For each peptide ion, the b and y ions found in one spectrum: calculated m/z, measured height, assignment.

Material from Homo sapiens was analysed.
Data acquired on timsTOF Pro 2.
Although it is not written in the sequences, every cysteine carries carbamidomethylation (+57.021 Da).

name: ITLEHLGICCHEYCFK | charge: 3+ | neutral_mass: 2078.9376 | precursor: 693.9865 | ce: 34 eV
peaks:
(294.181 46) = y2
(328.223 33) = b3
(382.719 17) = b7++
(442.192 51) = y6++
(454.212 22) = y3
(457.266 100) = b4
(522.207 49) = y7++
(594.325 35) = b5
(599.291 34) = b10++
(617.275 42) = y4
(687.275 71) = y10++
(707.409 42) = b6
(732.342 43) = b12++
(743.817 59) = y11++
(746.318 33) = y5
(764.430 54) = b7
(812.347 68) = y12++
(876.868 62) = y13++
(877.514 36) = b8
(883.377 22) = y6
(893.889 55) = b14++
(933.410 20) = y14++
(983.934 47) = y15++
(1037.545 20) = b9
(1043.407 23) = y7
(1203.438 40) = y8
(1316.522 32) = y9
(1486.628 28) = y11
(1623.687 14) = y12
//

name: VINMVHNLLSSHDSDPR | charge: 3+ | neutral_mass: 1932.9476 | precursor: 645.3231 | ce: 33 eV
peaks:
(272.172 63) = y2
(327.203 100) = b3
(458.243 15) = b4
(474.231 63) = y4
(557.312 20) = b5
(589.258 77) = y5
(726.317 51) = y6
(804.383 22) = y14++
(808.413 38) = b7
(831.899 42) = b15++
(900.381 40) = y8
(921.497 34) = b8
(1034.582 37) = b9
(1240.592 32) = y11
//

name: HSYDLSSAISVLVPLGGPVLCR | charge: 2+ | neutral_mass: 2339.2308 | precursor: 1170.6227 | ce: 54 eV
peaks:
(448.234 64) = y3
(503.188 64) = b4
(616.273 35) = b5
(644.355 97) = y5
(703.305 83) = b6
(758.398 46) = y7
(790.337 49) = b7
(861.374 57) = b8
(968.535 100) = y9
(974.458 46) = b9
(1061.490 46) = b10
(1067.603 23) = y10
(1180.687 12) = y11
(1273.642 7) = b12
(1366.787 23) = y13
(1372.711 40) = b13
//

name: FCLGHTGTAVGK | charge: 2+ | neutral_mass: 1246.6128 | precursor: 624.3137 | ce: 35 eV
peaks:
(532.309 100) = y6
(615.271 68) = b5
(633.357 67) = y7
(770.416 42) = y8
(827.437 41) = y9
(940.521 44) = y10
(945.425 7) = b9
(1044.493 70) = b10
//

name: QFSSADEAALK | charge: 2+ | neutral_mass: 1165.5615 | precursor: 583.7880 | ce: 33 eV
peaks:
(402.271 32) = y4
(531.314 38) = y5
(636.262 29) = b6
(646.341 57) = y6
(717.378 47) = y7
(804.410 99) = y8
(891.442 100) = y9
(1020.463 8) = b10
(1038.510 30) = y10
//

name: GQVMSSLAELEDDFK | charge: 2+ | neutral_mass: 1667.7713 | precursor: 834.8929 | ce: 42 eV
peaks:
(409.208 60) = y3
(524.235 100) = y4
(653.278 65) = y5
(703.344 58) = b7
(766.362 65) = y6
(774.381 66) = b8
(895.404 92) = y7
(903.424 71) = b9
(966.441 62) = y8
(1079.526 15) = y9
(1166.558 63) = y10
(1253.590 39) = y11
(1384.630 20) = y12
//

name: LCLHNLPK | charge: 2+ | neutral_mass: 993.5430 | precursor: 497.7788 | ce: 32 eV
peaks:
(471.293 59) = y4
(524.265 48) = b4
(608.352 100) = y5
(638.308 77) = b5
(721.436 49) = y6
(881.466 42) = y7
//